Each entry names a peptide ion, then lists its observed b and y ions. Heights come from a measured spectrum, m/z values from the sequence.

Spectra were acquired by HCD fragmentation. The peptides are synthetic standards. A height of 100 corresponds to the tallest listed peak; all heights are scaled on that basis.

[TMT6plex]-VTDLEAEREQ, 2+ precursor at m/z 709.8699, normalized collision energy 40
147.076 38 y1
329.239 41 b1
430.286 11 b2
432.220 24 y3
545.313 100 b3
572.314 11 b8^2
632.300 32 y5
658.397 25 b4
787.440 51 b5
858.477 24 b6
874.427 60 y7
987.520 14 b7
1090.501 18 y9

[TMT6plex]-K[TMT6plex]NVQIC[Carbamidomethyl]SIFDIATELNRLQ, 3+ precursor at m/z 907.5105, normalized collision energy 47
147.076 6 y1
260.160 5 y2
294.218 6 b1^2
351.239 26 b2^2
400.773 34 b3^2
416.262 3 y3
464.803 100 b4^2
521.345 19 b5^2
530.305 5 y4
601.360 22 b6^2
643.389 13 y5
644.876 9 b7^2
701.471 15 b2
772.431 4 y6
800.539 10 b3
832.466 8 b10^2
873.479 5 y7
928.598 16 b4
944.516 12 y8
1041.682 3 b5
1057.600 15 y9
1172.627 4 y10
1319.695 3 y11

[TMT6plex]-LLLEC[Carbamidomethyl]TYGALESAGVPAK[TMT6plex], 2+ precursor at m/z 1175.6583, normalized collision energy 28
343.254 8 b1
376.276 12 y1
456.338 10 b2
544.366 100 y3
569.422 11 b3
643.434 4 y4
698.465 13 b4
700.456 11 y5
771.493 6 y6
858.525 17 y7
959.543 7 b6
987.567 9 y8
1100.651 7 y9
1122.607 10 b7
1171.688 3 y10
1179.628 6 b8
1228.710 11 y11
1250.665 10 b9
1363.749 7 b10
1391.773 4 y12
1492.792 10 b11
1579.824 2 b12
1650.861 3 b13
1652.852 3 y14
1707.882 3 b14
1781.894 1 y15
1806.951 12 b15

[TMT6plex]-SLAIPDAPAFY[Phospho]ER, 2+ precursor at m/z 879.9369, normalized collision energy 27
175.119 10 y1
317.202 9 b1
430.286 12 b2
501.323 35 b3
547.191 3 y3
614.407 100 b4
765.297 4 y5
826.487 52 b6
862.349 16 y6
897.524 9 b7
933.387 58 y7
1048.414 4 y8
1145.466 71 y9
1258.550 8 y10
1329.588 7 y11
1442.672 4 y12
1584.755 3 b12

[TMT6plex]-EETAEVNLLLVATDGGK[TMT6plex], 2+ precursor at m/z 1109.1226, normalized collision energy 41
359.213 40 b1
376.276 36 y1
433.297 19 y2
488.255 42 b2
490.319 92 y3
589.303 43 b3
605.346 19 y4
660.340 47 b4
706.393 19 y5
777.430 29 y6
789.383 100 b5
876.499 14 y7
888.451 38 b6
989.583 9 y8
1002.494 55 b7
1115.578 28 b8
1228.662 14 b9

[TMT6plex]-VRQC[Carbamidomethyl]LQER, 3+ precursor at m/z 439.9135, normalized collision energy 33
175.119 100 y1
243.174 14 b2^2
304.162 18 y2
307.203 16 b3^2
329.239 20 b1
387.218 15 b4^2
432.220 53 y3
443.760 20 b5^2
495.251 5 y7^2
507.789 53 b6^2
545.304 25 y4
572.311 52 b7^2
705.335 17 y5
833.393 9 y6

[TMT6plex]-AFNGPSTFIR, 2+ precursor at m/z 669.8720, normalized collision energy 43
175.119 100 y1
288.203 11 y2
301.207 73 b1
435.271 8 y3
448.276 31 b2
536.319 6 y4
562.319 36 b3
619.340 73 b4
623.351 4 y5
716.393 3 b5
720.404 13 y6
777.425 18 y7
803.425 19 b6
891.468 16 y8
904.473 22 b7
1038.537 20 y9
1051.541 7 b8

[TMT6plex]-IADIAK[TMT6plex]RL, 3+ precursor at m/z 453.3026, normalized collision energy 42
132.102 1 y1
288.203 3 y2
343.254 15 b1
358.753 60 y4^2
414.291 21 b2
415.295 37 y5^2
472.808 2 y6^2
508.327 10 y7^2
529.318 100 b3
535.852 12 b6^2
642.402 12 b4
713.440 6 b5
716.498 3 y4
1015.646 4 y7

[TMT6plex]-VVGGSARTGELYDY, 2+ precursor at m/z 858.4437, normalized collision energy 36
182.081 10 y1
297.108 16 y2
329.239 100 b1
428.307 32 b2
428.764 10 b7^2
485.328 10 b3
542.350 10 b4
572.320 41 b10^2
628.862 12 b11^2
629.382 20 b5
700.419 15 b6
710.393 21 b12^2
767.907 83 b13^2
1087.505 4 y9
1143.632 3 b10
1231.559 5 y11
1288.580 19 y12
1387.649 20 y13

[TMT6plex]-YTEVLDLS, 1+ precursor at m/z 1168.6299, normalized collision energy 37
393.234 29 b1
494.281 24 b2
623.324 100 b3
722.392 33 b4
835.476 10 b5
950.503 37 b6
1063.587 2 b7